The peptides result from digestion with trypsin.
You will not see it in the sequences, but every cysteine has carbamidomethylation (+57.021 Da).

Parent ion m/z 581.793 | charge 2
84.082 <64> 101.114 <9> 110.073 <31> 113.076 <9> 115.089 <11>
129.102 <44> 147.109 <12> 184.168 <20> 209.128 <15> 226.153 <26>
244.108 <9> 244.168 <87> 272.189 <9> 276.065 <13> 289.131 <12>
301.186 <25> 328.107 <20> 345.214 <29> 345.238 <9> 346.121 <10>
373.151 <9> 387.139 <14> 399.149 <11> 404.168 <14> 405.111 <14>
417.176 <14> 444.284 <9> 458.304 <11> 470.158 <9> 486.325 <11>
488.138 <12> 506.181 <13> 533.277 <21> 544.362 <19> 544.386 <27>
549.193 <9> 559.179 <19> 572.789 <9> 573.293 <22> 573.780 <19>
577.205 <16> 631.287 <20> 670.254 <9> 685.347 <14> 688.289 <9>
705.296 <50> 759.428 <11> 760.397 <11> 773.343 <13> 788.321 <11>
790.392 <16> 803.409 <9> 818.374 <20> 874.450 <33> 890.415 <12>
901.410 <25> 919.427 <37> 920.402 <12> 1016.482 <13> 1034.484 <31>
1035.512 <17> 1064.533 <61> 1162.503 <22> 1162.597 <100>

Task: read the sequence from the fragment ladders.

With m/z 581.793 and charge 2+, the precursor has a neutral mass of 1161.571 Da.

Take water plus a proton (19.018) as the start and read the y series from the C-terminus:
y1 147.109: +128.091 = K
y2 244.168: +97.059 = P
y3 345.214: +101.046 = T
y4 458.304: +113.090 = L/I
y(n) 759.428: +301.124 = possibly D + W
y(n) 874.450: +115.022 = D
y(n) 1034.484: +160.034 = C(+57.02)
MH+ exceeds the last y ion by 128.09, corresponding to K

b fragments, read from the N-terminus, starting with one proton (1.007):
b2 289.131: +288.124 = possibly C(+57.02) + K
b3 404.168: +115.037 = D
b(n) 705.296: +301.128 = a gap, left open
b(n) 818.374: +113.078 = L/I
b(n) 919.427: +101.053 = T
b(n) 1016.482: +97.055 = P
From the last b ion up to MH+ less water: 128.09 = K

The steps fix KCD{301.128}LTPK, where a mass stands for residues that they leave open. Read L as L or I.

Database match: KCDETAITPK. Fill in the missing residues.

301.128: ETA, 301.127 by calculation
Peptide mass: 1161.570 Da (calculated).

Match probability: 99%
Labelled peaks: 147.11 (y1 +K), 244.17 (y2 +P), 345.21 (y3 +T), 458.30 (y4 +I), 759.43 (y7 +ETA), 874.45 (y8 +D), 1034.48 (y9 +C), 289.13 (b2 +KC), 404.17 (b3 +D), 705.30 (b6 +ETA), 818.37 (b7 +I), 919.43 (b8 +T), 1016.48 (b9 +P), 129.10 (y1-18), 226.15 (y2-18), 387.14 (b3-17), 901.41 (b8-18), 572.79 (p-18^2), 573.29 (p-17^2), 1162.60 (p), 346.12 (internal DET), 405.11 (internal CDE), 84.08 (imm(K-17))